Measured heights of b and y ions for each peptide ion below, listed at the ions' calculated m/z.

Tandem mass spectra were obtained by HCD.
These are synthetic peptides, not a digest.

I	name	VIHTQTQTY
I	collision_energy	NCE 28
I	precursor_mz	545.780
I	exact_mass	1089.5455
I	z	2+
#M/Z | Relative | label
182.081 | 96 | y1
213.160 | 6 | b2
283.129 | 100 | y2
340.690 | 4 | b6^2
350.219 | 19 | b3
404.719 | 16 | b7^2
411.187 | 4 | y3
451.266 | 9 | b4
455.243 | 34 | b8^2
512.235 | 3 | y4
579.325 | 23 | b5
680.373 | 30 | b6
808.431 | 77 | b7
878.400 | 3 | y7
909.479 | 52 | b8

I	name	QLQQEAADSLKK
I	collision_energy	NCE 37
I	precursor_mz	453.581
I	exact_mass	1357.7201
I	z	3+
#M/Z | Relative | label
147.113 | 60 | y1
238.166 | 16 | y4^2
242.150 | 33 | b2
275.208 | 100 | y2
295.679 | 10 | y5^2
331.198 | 17 | y6^2
366.716 | 13 | y7^2
370.208 | 41 | b3
388.292 | 27 | y3
431.237 | 3 | y8^2
475.324 | 95 | y4
498.267 | 24 | b4
590.351 | 92 | y5
627.310 | 14 | b5
661.388 | 89 | y6
732.425 | 51 | y7
861.468 | 13 | y8
989.526 | 3 | y9

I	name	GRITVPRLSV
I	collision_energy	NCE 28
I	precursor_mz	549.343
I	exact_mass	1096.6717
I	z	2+
#M/Z | Relative | label
205.118 | 26 | y2
214.130 | 42 | b2
390.746 | 53 | b7^2
447.288 | 16 | b8^2
490.804 | 32 | b9^2
527.330 | 100 | b5
571.356 | 74 | y5
670.425 | 21 | y6
771.472 | 58 | y7
884.556 | 79 | y8

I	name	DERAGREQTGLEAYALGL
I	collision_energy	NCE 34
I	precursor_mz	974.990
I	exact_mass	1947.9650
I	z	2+
#M/Z | Relative | label
132.102 | 3 | y1
189.123 | 10 | y2
245.077 | 3 | b2
302.207 | 7 | y3
373.245 | 1 | y4
401.178 | 8 | b3
472.215 | 3 | b4
550.758 | 4 | b10^2
607.300 | 6 | b11^2
671.821 | 36 | b12^2
685.338 | 6 | b6
707.339 | 20 | b13^2
788.871 | 34 | b14^2
814.380 | 3 | b7
824.390 | 38 | b15^2
852.955 | 21 | y16^2
880.932 | 15 | b16^2
909.442 | 13 | b17^2
917.476 | 100 | y17^2